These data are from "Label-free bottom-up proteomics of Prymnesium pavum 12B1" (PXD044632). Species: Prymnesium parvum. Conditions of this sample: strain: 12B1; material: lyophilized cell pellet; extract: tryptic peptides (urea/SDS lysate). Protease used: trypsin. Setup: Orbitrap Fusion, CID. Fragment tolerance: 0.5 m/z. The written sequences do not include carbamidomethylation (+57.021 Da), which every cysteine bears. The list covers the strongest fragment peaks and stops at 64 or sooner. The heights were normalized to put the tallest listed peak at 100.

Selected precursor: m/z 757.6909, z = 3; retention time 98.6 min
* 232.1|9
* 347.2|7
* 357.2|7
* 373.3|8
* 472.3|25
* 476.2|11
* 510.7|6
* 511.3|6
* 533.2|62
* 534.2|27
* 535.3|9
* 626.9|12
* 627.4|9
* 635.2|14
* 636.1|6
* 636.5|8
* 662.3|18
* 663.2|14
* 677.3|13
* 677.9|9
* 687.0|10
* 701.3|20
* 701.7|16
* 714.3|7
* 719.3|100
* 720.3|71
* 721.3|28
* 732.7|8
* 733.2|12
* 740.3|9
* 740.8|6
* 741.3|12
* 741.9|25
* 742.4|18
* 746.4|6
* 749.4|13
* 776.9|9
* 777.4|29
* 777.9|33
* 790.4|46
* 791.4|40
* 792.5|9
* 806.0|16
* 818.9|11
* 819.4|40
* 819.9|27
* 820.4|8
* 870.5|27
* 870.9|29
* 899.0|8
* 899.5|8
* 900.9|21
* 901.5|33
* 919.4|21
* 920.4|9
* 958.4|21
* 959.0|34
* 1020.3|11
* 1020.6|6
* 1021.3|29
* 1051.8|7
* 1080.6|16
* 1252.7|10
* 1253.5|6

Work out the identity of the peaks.
232.1 y2, 347.2 y3, 476.2 y4, 533.2 y5, 662.3 y6, 719.3 y7, 790.4 y8, 919.4 y9, 510.7 y10²⁺, 818.9 y16²⁺, 958.4 y18²⁺, 357.2 b3, 472.3 b4, 635.2 b5, 677.3 b12²⁺, 741.3 b13²⁺, 777.4 b14²⁺, 636.5 y13-H2O²⁺, 701.3 y7-H2O or y19³⁺, 1020.3 y10 or b19²⁺, 534.2 y5 iso1, 636.1 b5 iso1, 920.4 y9 iso1

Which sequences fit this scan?
LGWDYPLHLGVTEAGEGEDGR
Certainty: very strong

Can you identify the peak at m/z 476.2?
m/z 476.2 corresponds to y4, i.e. the last 4 residues (EDGR), charge 1+.

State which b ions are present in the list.
b3, b4, b5, b12, b13 and b14.

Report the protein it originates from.
4-hydroxy-3-methylbut-2-en-1-yl diphosphate synthase (ferredoxin), chloroplastic (AB1Y20_000361, A0AB34K8B9), residues 294 to 314.